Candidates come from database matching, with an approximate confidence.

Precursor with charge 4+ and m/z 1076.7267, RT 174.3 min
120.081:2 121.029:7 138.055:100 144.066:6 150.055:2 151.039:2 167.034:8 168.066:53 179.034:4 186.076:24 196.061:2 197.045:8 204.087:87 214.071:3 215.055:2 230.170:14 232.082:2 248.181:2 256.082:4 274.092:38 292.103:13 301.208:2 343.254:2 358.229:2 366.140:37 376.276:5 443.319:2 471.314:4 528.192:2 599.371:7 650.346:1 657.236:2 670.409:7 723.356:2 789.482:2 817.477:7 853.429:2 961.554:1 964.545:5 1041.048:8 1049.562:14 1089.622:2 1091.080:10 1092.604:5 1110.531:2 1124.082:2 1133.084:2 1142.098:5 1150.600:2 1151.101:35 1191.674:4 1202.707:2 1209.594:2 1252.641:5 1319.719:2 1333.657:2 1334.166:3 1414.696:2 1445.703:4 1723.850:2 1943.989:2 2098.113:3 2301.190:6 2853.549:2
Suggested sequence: (tmt)-AGLQAFFQVQEC(cam)N(HexNAc4Hex5NeuAc2)K(tmt) via the M+1 peak
Reliability: fairly high
Mods: a TMT 6/10/11-plex tag on the N-terminus, carbamidomethylation on C12, an N-glycan of composition HexNAc4Hex5NeuAc2 on N13 and a TMT 6/10/11-plex tag on K14; Monoisotopic mass: 4301.8807 Da; Explained intensity: 83%; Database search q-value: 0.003; Protein: Ceruloplasmin (CP, P00450); Protein's organism: Homo sapiens; Precursor neutral mass: 4302.878 Da (M+1 peak); Residues the ladder does not order: Q10-E11, C12-N13
What each peak is: 120.08: immonium F | 138.06: oxonium HexNAc fragment | 144.07: oxonium HexNAc fragment | 168.07: oxonium HexNAc-2H2O | 186.08: oxonium HexNAc-H2O | 204.09: oxonium HexNAc | 230.17: intact tag | 274.09: oxonium NeuAc-H2O | 292.10: oxonium NeuAc | 301.21: b1 | 358.23: b2 | 366.14: oxonium HexHexNAc | 376.28: y1 | 443.32: a3 | 471.31: b3 | 528.19: oxonium Hex2HexNAc | 599.37: b4 | 650.35: y3 | 657.24: oxonium HexHexNAcNeuAc | 670.41: b5 | 789.48: a6 | 817.48: b6 | 964.55: b7 | 1049.56: Y0 2+ | 1092.60: b8 | 1151.10: Y1 2+ | 1191.67: b9 | 1252.64: Y2 2+ | 1333.66: Y3 2+ | 1334.17: Y3 2+ 13C | 1414.70: Y4 2+ | 2098.11: Y0 | 2301.19: Y1

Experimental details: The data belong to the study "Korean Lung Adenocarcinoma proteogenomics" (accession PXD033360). The sample derives from Homo sapiens. Recorded for this sample: material: lung tissue; clinical group: never-smoker lung adenocarcinoma without EGFR or ALK alteration; extract: tryptic peptides, high-pH reversed-phase fraction, global proteome; fraction: 8. The protease here was trypsin. MS instrument: Q Exactive | fragmentation: HCD.